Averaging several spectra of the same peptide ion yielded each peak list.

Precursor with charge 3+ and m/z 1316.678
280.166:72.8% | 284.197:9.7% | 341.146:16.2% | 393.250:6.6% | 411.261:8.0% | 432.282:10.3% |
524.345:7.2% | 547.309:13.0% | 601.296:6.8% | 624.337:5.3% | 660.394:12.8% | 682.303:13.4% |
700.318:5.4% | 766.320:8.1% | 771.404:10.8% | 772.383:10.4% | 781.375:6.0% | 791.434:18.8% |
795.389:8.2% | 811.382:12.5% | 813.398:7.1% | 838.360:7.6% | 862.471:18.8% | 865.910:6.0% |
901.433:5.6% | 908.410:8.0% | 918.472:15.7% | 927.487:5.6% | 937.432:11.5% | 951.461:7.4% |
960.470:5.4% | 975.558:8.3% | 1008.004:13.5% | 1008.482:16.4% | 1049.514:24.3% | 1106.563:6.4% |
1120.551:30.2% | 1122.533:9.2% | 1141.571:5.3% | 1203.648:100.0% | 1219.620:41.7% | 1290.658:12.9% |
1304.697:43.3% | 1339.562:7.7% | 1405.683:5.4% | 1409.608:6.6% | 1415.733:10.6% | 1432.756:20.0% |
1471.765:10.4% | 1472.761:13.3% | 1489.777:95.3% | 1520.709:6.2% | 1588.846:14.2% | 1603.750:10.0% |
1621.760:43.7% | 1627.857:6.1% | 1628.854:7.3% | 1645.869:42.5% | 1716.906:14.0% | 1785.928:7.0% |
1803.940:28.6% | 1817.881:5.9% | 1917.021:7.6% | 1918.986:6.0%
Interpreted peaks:
432.282	y4
547.309	y5 +D
660.394	y6 +L
791.434	y7 +M
862.471	y8 +A
975.558	y9 +L
1203.648	y11 +PM
1304.697	y12 +T
1432.756	y13 +Q
1489.777	y14 +G
1588.846	y15 +V
1645.869	y16 +G
1716.906	y17 +A
1803.940	y18 +S
1917.021	y19 +I
284.197	b3 +LVA
624.337	b7
771.404	b8 +F
918.472	b9 +F
1049.514	b10 +M
1120.551	b11 +A
1219.620	b12 +V
1290.658	b13 +A
1405.683	b14 +D
1520.709	b15 +D
1621.760	b16 +T
1817.881	b18 +PV
1415.733	y13-17
1471.765	y14-18
1472.761	y14-17
1627.857	y16-18
1628.854	y16-17
1785.928	y18-18
1603.750	b16-18
341.146	int(PAGD)
411.261	int(PVTL)
524.345	int(PVTLI)
Proposed peptide: LVAPAGDFFMAVADDTPVTLISAGVGQTPMLAMLDTLAK (very strong, 99%)
Mods: none; Elemental formula: C177H287N41O54S3

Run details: The sample was prepared from Escherichia coli. Frag. method: HCD.